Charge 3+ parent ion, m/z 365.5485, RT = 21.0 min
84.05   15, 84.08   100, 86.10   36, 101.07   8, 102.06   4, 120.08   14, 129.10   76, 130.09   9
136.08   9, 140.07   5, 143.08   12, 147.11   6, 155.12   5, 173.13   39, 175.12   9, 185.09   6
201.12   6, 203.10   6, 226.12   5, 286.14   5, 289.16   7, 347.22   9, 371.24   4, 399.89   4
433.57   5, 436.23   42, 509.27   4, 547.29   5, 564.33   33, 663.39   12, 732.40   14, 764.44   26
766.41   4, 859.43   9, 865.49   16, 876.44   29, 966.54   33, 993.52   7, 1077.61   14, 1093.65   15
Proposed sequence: KTTTVKFNR
How sure: almost certain
Calculated monoisotopic mass: 1093.6244 Da | Mass error: -0.7 ppm | Bonds covered: 8 of 8 | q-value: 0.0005 | Source protein: Programmed cell death protein 5 (PDCD5, O14737) | Protein positions: 105-113 | Residues whose order the peaks leave open: none
Matched peaks:
m/z 175.12: y1
m/z 289.16: y2
m/z 436.23: y3
m/z 564.33: y4
m/z 663.39: y5
m/z 764.44: y6
m/z 865.49: y7
m/z 966.54: y8
m/z 547.29: y4-NH3
m/z 84.08: imm(K-NH3)
m/z 120.08: imm(F)

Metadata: Taxonomy: Homo sapiens. The peptides were measured without protease digestion. The instrument used was orbitrap.